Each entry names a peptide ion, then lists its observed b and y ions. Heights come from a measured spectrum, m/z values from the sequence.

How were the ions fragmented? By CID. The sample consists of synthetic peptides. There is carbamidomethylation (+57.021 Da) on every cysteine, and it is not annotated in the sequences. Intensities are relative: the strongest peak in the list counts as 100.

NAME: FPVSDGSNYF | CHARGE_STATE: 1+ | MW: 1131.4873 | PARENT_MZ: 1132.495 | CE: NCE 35
Peak m/z | Rel. Int. | Ion
--- | --- | ---
329.150 | 2 | y2
344.197 | 5 | b3
431.229 | 6 | b4
443.193 | 9 | y3
530.225 | 2 | y4
546.256 | 34 | b5
587.246 | 2 | y5
603.277 | 7 | b6
690.309 | 13 | b7
702.273 | 10 | y6
789.305 | 51 | y7
804.352 | 36 | b8
888.373 | 8 | y8
967.416 | 100 | b9
985.426 | 37 | y9
$$$$

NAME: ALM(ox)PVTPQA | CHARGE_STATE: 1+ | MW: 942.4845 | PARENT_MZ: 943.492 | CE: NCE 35
Peak m/z | Rel. Int. | Ion
--- | --- | ---
315.166 | 18 | y3
332.164 | 7 | b3
416.214 | 14 | y4
429.217 | 1 | b4
515.282 | 1 | y5
528.285 | 5 | b5
612.335 | 84 | y6
629.333 | 100 | b6
726.385 | 2 | b7
759.371 | 21 | y7
854.444 | 19 | b8
872.455 | 1 | y8
$$$$

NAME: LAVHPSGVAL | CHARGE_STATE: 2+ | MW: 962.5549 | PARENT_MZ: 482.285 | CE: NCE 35
Peak m/z | Rel. Int. | Ion
--- | --- | ---
185.128 | 7 | b2
203.139 | 41 | y2
284.197 | 1 | b3
302.207 | 1 | y3
303.174 | 1 | b6^2
331.685 | 1 | b7^2
359.229 | 1 | y4
381.219 | 8 | b8^2
390.224 | 1 | y8^2
416.737 | 74 | b9^2
421.256 | 17 | b4
425.743 | 1 | y9^2
446.261 | 1 | y5
518.309 | 1 | b5
543.314 | 16 | y6
605.341 | 2 | b6
662.362 | 4 | b7
680.373 | 7 | y7
761.430 | 100 | b8
779.441 | 18 | y8
832.468 | 93 | b9
850.478 | 3 | y9
$$$$

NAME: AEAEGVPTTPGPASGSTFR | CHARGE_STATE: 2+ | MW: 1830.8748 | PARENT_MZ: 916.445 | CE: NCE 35
Peak m/z | Rel. Int. | Ion
--- | --- | ---
272.124 | 1 | b3
322.187 | 1 | y2
401.167 | 1 | b4
423.235 | 1 | y3
440.220 | 2 | y9^2
458.188 | 2 | b5
488.746 | 1 | y10^2
510.267 | 1 | y4
539.270 | 7 | y11^2
557.257 | 16 | b6
567.289 | 2 | y5
638.320 | 5 | y13^2
654.309 | 2 | b7
654.321 | 2 | y6
687.854 | 1 | y14^2
716.365 | 1 | y15^2
725.358 | 1 | y7
755.357 | 1 | b8
780.886 | 2 | y16^2
816.405 | 3 | y17^2
822.410 | 1 | y8
856.405 | 12 | b9
879.432 | 1 | y9
953.457 | 1 | b10
976.485 | 31 | y10
1010.479 | 1 | b11
1077.532 | 6 | y11
1178.569 | 2 | b13
1178.580 | 2 | y12
1265.601 | 1 | b14
1275.633 | 100 | y13
1322.622 | 1 | b15
1374.701 | 1 | y14
1409.654 | 1 | b16
1431.723 | 2 | y15
1510.702 | 1 | b17
1631.802 | 1 | y17
1657.770 | 1 | b18
$$$$

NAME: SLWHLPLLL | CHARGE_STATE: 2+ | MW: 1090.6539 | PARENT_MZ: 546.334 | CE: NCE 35
Peak m/z | Rel. Int. | Ion
--- | --- | ---
201.123 | 2 | b2
245.186 | 11 | y2
319.176 | 1 | b5^2
353.237 | 1 | y6^2
358.270 | 1 | y3
387.203 | 1 | b3
424.245 | 11 | b7^2
446.276 | 3 | y7^2
455.323 | 6 | y4
480.787 | 100 | b8^2
502.818 | 1 | y8^2
524.262 | 16 | b4
568.407 | 1 | y5
637.346 | 6 | b5
705.466 | 1 | y6
734.398 | 2 | b6
847.482 | 26 | b7
891.545 | 6 | y7
960.567 | 26 | b8
$$$$

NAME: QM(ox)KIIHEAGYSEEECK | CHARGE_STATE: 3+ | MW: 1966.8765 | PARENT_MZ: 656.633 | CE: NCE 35
Peak m/z | Rel. Int. | Ion
--- | --- | ---
259.144 | 6 | b4^2
276.101 | 4 | b2
283.118 | 1 | y4^2
307.143 | 45 | y2
315.686 | 1 | b5^2
384.215 | 2 | b6^2
391.155 | 2 | y6^2
404.196 | 2 | b3
436.186 | 17 | y3
448.737 | 5 | b7^2
472.687 | 7 | y7^2
484.255 | 7 | b8^2
501.198 | 6 | y8^2
512.766 | 6 | b9^2
517.280 | 2 | b4
536.716 | 4 | y9^2
565.229 | 33 | y4
594.298 | 9 | b10^2
601.237 | 17 | y10^2
637.814 | 7 | b11^2
669.767 | 46 | y11^2
694.271 | 42 | y5
702.335 | 3 | b12^2
726.309 | 33 | y12^2
766.856 | 5 | b13^2
767.423 | 6 | b6
781.303 | 91 | y6
831.377 | 13 | b14^2
846.898 | 27 | y14^2
896.466 | 2 | b7
911.393 | 15 | b15^2
920.416 | 1 | y15^2
944.367 | 40 | y7
967.503 | 1 | b8
1001.388 | 100 | y8
1024.524 | 1 | b9
1072.425 | 77 | y9
1187.588 | 1 | b10
1201.468 | 27 | y10
1274.620 | 1 | b11
1338.527 | 1 | y11
1451.611 | 1 | y12
1532.705 | 1 | b13
$$$$

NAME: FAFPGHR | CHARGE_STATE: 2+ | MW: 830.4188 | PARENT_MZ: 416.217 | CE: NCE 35
Peak m/z | Rel. Int. | Ion
--- | --- | ---
175.119 | 3 | y1
219.113 | 28 | b2
233.630 | 6 | y4^2
307.164 | 64 | y5^2
312.178 | 1 | y2
329.161 | 1 | b6^2
342.682 | 4 | y6^2
366.181 | 29 | b3
369.199 | 5 | y3
463.234 | 1 | b4
466.252 | 100 | y4
520.255 | 3 | b5
613.320 | 37 | y5
657.314 | 3 | b6
684.358 | 4 | y6
$$$$